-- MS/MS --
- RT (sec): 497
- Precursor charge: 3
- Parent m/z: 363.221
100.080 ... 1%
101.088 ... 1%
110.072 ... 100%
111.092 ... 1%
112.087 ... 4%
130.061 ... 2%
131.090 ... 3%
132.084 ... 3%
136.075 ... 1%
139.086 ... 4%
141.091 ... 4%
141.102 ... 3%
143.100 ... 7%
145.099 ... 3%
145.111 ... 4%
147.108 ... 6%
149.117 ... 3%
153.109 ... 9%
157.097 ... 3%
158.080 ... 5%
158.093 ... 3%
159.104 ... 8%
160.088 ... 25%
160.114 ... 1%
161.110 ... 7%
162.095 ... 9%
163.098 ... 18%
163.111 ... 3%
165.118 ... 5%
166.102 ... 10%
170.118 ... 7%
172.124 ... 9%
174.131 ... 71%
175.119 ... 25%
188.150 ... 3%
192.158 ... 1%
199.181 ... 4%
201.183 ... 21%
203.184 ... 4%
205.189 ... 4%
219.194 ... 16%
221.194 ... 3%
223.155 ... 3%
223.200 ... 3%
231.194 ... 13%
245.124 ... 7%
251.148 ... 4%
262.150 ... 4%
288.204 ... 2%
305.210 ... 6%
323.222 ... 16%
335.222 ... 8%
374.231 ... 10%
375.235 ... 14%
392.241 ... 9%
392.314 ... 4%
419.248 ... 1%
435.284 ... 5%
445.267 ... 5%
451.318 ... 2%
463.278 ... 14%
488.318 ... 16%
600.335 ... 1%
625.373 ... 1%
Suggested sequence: (+304.21)-SAHLISR [90%]; or (+304.21)-SAHLLSR [5%]
Mass alone cannot separate the I and L versions.
Modified residues: an iTRAQ 8-plex tag on the N-terminus
Elemental formula: C40[13C]7H82N15[15N]O13
Observed mass: 1086.641 Da
Order not fixed by the main ion series: none
Annotation (top candidate):
- 110.07: immonium H
- 112.09: immonium R-NH3
- 158.09: y1-NH3
- 175.12: y1
- 245.12: y2-NH3
- 262.15: y2
- 305.21: tag ion
- 375.24: y3
- 392.24: b1
- 435.28: a2
- 445.27: b2-H2O
- 463.28: b2
- 488.32: y4
- 600.34: b3
- 625.37: y5

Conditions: Sample origin: Acanthochromis polyacanthus. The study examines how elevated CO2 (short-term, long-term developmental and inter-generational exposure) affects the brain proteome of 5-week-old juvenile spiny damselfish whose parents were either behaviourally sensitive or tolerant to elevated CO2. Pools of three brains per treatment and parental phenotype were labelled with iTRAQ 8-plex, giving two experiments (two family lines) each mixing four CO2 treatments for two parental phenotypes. The sample: material: whole brain; time: juvenile, 5 weeks old; extract: protein, tryptic peptides, SCX fractionated; mixed channels: control and elevated CO2 (short-term, long-term, inter-generational) for sensitive and tolerant parental phenotypes. The proteins had been digested by trypsin. Run on Q Exactive HF.